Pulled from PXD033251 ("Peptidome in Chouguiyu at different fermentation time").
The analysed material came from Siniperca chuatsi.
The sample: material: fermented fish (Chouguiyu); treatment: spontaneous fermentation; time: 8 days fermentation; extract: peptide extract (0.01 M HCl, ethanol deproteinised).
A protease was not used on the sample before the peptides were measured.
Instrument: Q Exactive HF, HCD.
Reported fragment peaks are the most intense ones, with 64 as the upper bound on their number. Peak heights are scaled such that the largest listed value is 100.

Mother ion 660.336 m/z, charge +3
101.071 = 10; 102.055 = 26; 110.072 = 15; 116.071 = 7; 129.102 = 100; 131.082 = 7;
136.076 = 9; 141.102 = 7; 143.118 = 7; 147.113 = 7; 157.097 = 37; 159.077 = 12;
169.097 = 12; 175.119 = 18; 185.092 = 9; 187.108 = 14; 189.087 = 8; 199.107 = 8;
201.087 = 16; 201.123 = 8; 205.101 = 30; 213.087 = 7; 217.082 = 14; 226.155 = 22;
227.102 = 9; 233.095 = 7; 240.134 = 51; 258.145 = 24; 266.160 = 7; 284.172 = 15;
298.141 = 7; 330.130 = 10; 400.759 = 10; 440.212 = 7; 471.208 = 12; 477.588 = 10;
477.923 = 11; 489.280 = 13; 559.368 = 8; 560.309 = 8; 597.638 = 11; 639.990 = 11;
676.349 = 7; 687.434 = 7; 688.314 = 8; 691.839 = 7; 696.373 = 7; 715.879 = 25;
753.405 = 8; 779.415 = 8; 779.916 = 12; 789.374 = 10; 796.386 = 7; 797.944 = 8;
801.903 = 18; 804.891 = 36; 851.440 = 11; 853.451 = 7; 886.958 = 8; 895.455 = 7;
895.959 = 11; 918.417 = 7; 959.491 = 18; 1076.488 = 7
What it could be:
1. ASVIPEGQFMDNKKASEK [strong]
Mods: none; Elemental formula: C85H139N23O29S; Monoisotopic mass: 1977.9830 Da; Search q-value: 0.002; Neutral mass: 1977.986 Da; Order not shown by the fragments: A1-S2, P5-E6, G7-E17
Assigned peaks:
147.113,y1+
691.839,y12++
804.891,y14++
159.077,b2+
258.145,b3+
129.102,y1-H2O+
240.134,b3-H2O+
131.082,a2+
101.071,Q immonium
102.055,E immonium